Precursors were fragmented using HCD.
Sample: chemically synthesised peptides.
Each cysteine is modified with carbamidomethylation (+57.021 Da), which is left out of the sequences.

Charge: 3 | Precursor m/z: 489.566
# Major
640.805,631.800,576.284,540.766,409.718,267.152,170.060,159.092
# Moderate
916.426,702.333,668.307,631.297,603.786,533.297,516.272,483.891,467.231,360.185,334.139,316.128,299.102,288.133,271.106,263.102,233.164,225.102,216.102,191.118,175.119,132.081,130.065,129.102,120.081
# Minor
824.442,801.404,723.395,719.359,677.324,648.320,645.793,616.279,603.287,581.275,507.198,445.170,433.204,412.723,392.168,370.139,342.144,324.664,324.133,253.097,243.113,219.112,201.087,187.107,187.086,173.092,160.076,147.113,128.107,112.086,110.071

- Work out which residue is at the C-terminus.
  Arginine, symbol R.

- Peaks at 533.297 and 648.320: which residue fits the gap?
  Spacing 115.023 -> aspartate (D), residue mass 115.027.

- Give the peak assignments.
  [(175.12, "y1 +R"), (533.30, "y4 +AMR"), (267.15, "y4++"), (648.32, "y5 +D"), (324.66, "y5++"), (719.36, "y6 +A"), (360.19, "y6++"), (409.72, "y7++ +V"), (467.23, "y8++ +D"), (540.77, "y9++ +F"), (576.28, "y10++ +A"), (640.81, "y11++ +E"), (316.13, "b2 +WE"), (516.27, "y4-NH3"), (631.30, "y5-NH3"), (702.33, "y6-NH3"), (801.40, "y7-NH3"), (916.43, "y8-NH3"), (631.80, "y11-H2O++"), (288.13, "a2"), (483.89, "precursor-NH3+++"), (173.09, "internal EA-CO"), (191.12, "internal AF-CO"), (201.09, "internal EA"), (219.11, "internal AF"), (263.10, "internal FD"), (334.14, "internal AFD"), (433.20, "internal AFDV"), (112.09, "immonium R-NH3"), (120.08, "immonium F"), (159.09, "immonium W")]

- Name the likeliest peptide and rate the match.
  WEAFDVADAMRR
Confidence: 0.99

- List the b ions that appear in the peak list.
  b2.

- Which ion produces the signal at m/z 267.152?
  m/z 267.152: y4++, the last 4 residues (AMRR), charge 2+.